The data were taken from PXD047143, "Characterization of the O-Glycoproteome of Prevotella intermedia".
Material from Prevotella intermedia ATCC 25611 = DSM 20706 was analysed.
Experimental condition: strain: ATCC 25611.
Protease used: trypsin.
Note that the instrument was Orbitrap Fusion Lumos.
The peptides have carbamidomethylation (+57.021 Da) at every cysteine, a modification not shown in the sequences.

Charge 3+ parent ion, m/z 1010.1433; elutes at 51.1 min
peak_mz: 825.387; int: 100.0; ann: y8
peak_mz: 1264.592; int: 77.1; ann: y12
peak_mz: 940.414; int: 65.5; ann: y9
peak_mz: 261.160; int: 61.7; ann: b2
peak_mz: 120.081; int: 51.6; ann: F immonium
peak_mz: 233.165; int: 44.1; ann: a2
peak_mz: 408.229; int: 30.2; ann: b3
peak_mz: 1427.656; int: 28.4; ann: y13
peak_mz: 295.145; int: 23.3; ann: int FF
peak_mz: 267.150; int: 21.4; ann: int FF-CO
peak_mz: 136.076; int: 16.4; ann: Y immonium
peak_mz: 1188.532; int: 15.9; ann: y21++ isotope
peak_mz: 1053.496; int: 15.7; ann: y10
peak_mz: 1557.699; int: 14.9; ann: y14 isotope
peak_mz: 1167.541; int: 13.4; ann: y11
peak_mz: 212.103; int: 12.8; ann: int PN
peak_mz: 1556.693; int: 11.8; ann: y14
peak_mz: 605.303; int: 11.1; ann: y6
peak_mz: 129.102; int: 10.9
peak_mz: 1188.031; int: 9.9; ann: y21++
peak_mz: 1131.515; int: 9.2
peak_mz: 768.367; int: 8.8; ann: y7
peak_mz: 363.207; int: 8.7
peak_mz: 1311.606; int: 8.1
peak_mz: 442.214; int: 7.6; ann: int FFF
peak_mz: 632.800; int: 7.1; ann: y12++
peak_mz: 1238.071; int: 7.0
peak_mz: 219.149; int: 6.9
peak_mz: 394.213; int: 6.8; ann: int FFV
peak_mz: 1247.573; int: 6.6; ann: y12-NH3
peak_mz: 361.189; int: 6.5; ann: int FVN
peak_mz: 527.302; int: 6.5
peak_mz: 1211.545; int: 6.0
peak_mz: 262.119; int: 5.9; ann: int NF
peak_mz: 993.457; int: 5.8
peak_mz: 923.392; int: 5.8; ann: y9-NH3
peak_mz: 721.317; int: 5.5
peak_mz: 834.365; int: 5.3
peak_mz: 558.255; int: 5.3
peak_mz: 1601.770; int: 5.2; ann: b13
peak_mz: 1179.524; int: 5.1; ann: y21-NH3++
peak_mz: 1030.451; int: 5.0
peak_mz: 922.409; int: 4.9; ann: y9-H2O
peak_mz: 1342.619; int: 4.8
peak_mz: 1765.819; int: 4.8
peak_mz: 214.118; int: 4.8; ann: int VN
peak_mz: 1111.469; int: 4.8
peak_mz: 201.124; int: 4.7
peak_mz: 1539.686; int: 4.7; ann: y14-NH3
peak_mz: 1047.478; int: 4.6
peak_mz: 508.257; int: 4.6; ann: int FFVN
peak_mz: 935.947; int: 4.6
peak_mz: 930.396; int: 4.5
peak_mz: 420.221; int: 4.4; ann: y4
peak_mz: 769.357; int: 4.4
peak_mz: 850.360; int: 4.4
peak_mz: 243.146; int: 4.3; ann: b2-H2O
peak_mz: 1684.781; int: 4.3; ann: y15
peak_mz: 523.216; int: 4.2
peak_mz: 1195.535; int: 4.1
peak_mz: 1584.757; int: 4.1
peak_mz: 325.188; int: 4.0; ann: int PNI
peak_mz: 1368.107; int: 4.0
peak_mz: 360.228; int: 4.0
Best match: LFFFVNFEDANKEYPNIN[Deamidated]GYGQTGSR
Confidence in the match: 99%
Also possible: none in contention
Mods: deamidation on N18
Precursor mass error: +1.4 ppm
Cleavages seen: 14 of 25
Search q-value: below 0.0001
Precursor neutral mass: 3027.408 Da
Order not shown by the fragments: L1-F2, F4-V5, N6-N11, G21-Q22, T23-R26